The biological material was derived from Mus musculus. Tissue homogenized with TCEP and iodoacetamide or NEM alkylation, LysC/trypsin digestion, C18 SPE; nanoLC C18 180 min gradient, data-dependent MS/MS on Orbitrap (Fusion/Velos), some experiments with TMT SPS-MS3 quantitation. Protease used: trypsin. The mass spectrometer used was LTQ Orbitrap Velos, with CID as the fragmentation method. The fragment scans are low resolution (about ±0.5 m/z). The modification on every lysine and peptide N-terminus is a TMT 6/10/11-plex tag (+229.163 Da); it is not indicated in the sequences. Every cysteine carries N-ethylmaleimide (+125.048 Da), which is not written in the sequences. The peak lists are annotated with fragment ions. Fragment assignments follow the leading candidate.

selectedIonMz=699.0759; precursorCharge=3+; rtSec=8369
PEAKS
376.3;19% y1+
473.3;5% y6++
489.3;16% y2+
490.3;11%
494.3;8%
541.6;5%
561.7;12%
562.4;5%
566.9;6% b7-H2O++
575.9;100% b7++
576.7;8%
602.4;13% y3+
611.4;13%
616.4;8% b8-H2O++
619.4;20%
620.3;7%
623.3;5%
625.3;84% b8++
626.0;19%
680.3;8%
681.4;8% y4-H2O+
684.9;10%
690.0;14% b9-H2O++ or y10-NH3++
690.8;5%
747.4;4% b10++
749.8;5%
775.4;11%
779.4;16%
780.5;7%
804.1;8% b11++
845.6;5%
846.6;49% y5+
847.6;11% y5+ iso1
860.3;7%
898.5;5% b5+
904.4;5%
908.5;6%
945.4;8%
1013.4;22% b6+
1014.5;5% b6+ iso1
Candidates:
* LCEVVDHVFPLLK (prob. 0.98)
Mods: only the fixed ones
Molecular formula: C93[13C]8H161N19[15N]2O24S
Theoretical neutral mass: 2094.1953 Da
Precursor error: +5.0 ppm
Bonds covered: 7 of 12
Organism: Mus musculus
Order not shown by the fragments: L1-V5, F9-P10